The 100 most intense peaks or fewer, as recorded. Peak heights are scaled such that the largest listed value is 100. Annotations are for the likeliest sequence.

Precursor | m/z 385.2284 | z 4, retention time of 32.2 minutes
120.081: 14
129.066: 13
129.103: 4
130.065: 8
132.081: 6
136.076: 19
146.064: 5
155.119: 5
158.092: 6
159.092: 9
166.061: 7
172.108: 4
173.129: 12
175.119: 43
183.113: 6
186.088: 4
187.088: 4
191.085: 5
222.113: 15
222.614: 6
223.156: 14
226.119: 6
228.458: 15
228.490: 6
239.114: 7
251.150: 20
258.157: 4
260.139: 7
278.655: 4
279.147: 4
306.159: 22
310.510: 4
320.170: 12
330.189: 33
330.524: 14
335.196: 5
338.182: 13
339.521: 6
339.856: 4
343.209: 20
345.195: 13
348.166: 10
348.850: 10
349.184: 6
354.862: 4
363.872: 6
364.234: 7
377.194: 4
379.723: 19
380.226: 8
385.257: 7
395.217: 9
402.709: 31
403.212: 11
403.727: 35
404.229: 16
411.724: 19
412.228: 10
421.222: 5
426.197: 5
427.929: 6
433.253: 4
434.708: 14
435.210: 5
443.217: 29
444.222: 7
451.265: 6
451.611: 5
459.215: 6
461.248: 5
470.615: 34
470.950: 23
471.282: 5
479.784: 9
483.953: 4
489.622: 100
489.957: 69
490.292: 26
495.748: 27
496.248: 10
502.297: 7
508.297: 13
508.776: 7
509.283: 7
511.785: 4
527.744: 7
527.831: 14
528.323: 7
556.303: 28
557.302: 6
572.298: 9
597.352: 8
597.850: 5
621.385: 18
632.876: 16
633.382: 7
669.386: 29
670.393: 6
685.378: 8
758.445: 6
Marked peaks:
175.12,y_1
502.30,y_4
527.83,y_9²⁺
427.93,y_11³⁺
451.61,y_12³⁺
470.62,y_13³⁺
489.62,y_14³⁺
129.07,b_2
186.09,b_3
597.35,y_10-NH3²⁺
632.88,y_11-NH3²⁺
239.11,b_4-H2O
158.09,a_3
470.95,y_13³⁺ isotope
471.28,y_13³⁺ 2nd isotope
489.96,y_14³⁺ isotope
490.29,y_14³⁺ 2nd isotope
597.85,y_10-NH3²⁺ isotope
633.38,y_11-NH3²⁺ isotope
Peptide: AGGAARPVSLREVVR
Match confidence: fairly confident, 95%
PTMs: none
Chemical formula: C65H116N24O19
Backbone bonds with an ion: 7 of 14
Protein match: Sterile alpha motif domain-containing protein 1 (SAMD1, Q6SPF0)
Species: Homo sapiens
Residues whose order the peaks leave open: A5-R6, P7-R11, E12-V14

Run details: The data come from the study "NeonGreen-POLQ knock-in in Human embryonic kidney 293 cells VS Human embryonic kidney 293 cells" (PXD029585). Taxonomy: Homo sapiens. Proteins were subjected to digestion with trypsin. Measured on Orbitrap Exploris 480 (HCD).